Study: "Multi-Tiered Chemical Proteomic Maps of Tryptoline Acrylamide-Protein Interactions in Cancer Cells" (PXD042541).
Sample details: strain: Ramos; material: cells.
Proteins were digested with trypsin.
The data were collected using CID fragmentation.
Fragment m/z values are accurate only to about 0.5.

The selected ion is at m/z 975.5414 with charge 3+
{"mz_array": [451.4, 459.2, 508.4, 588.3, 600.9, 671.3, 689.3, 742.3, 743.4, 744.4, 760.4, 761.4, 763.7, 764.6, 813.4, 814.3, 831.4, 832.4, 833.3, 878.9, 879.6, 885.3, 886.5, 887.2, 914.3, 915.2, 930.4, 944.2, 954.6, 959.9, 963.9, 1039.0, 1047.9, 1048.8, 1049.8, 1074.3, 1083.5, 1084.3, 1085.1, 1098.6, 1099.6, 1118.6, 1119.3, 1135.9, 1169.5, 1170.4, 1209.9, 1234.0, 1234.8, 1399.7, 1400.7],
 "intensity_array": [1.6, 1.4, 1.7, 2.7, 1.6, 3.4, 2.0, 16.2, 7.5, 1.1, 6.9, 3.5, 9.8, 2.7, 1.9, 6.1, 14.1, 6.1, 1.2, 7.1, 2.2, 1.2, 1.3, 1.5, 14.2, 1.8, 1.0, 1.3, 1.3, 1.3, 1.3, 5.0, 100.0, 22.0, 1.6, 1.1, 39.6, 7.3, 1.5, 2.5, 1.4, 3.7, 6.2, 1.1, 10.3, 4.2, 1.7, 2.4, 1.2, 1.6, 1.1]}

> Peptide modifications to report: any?
Yes, namely acetylation on the N-terminus, a TMTpro tag on K17 and a TMTpro tag on K21.

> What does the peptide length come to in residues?
A total of 21 residues.

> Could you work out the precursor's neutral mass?
By the relation M = (m/z − 1.00728) × 3, M is 2923.602 Da.

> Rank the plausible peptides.
* [Acetyl]-TEWETAAPAVAETPDIK[TMTpro]LFGK[TMTpro]	0.99

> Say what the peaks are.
[(588.3, "b4"), (671.3, "b5-H2O"), (742.3, "b6-H2O"), (743.4, "b6-H2O M+1"), (760.4, "b6"), (761.4, "b6 M+1"), (763.7, "y8++"), (831.4, "b7"), (832.4, "b7 M+1"), (914.3, "y11++"), (1047.9, "y14++"), (1083.5, "y15++"), (1098.6, "b10"), (1099.6, "b10 M+1"), (1118.6, "y16++"), (1169.5, "b11 or y17++"), (1234.0, "y18++"), (1399.7, "b13"), (1400.7, "b13 M+1")]

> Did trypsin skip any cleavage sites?
Missed cleavages: 1; C-terminal to K17.

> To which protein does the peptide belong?
Small ribosomal subunit protein uS7 (RPS5, P46782), residues 2 to 22.